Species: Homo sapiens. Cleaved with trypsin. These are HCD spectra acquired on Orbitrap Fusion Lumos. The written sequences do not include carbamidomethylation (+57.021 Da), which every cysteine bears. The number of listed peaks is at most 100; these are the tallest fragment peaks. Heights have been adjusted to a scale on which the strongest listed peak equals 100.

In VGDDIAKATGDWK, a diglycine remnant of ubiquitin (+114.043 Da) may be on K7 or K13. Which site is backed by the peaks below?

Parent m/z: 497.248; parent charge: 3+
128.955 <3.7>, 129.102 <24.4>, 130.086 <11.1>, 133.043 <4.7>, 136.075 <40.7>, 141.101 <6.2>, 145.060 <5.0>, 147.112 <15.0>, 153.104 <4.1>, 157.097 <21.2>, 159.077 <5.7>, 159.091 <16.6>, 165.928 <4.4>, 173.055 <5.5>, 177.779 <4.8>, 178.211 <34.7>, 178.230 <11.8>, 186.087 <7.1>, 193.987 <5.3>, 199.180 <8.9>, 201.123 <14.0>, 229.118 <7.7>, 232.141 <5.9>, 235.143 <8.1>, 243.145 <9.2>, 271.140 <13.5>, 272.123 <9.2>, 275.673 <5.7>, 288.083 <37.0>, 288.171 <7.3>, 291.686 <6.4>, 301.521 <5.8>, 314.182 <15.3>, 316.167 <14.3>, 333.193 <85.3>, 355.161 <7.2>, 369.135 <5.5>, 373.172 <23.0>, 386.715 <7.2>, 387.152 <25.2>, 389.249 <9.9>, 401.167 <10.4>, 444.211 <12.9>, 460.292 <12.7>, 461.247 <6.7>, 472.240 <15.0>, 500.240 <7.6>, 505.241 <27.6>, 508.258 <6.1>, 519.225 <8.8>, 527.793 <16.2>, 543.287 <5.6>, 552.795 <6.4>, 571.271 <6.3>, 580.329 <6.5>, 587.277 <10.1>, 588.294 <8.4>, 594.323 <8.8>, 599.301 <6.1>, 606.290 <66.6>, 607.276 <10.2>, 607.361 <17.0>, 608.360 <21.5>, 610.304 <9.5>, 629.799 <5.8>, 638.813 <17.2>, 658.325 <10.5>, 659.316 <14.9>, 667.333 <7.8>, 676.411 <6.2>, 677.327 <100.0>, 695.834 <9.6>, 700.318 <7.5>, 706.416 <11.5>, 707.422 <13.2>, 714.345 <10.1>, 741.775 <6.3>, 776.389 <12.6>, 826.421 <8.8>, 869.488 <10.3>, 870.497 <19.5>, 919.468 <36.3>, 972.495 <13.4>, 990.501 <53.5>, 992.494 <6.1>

Site: K7. Peptide: VGDDIAK[GG]ATGDWK. It is K7, and not K13, that fits y2+ at 333.193, y4+ at 505.241 and y6+ at 677.327.

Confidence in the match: firm
Peaks accounted for: {"147.112": "y1+", "333.193": "y2+", "505.241": "y4+", "606.290": "y5+", "677.327": "y6+", "919.468": "y7+", "990.501": "y8+", "667.333": "y11++", "695.834": "y12++", "157.097": "b2+", "272.123": "b3+", "387.152": "b4+", "500.240": "b5+", "571.271": "b6+", "130.086": "y1-NH3+", "316.167": "y2-NH3+", "659.316": "y6-H2O+", "972.495": "y8-H2O+", "543.287": "y9-H2O++", "658.325": "y11-H2O++", "369.135": "b4-H2O+", "129.102": "a2+", "472.240": "a5+", "145.060": "internal GD-CO", "159.077": "internal TG", "173.055": "internal GD", "201.123": "internal DI-CO", "229.118": "internal DI", "288.083": "internal GDD", "314.182": "internal AK[GG]", "401.167": "internal GDDI", "159.091": "Imm-W"}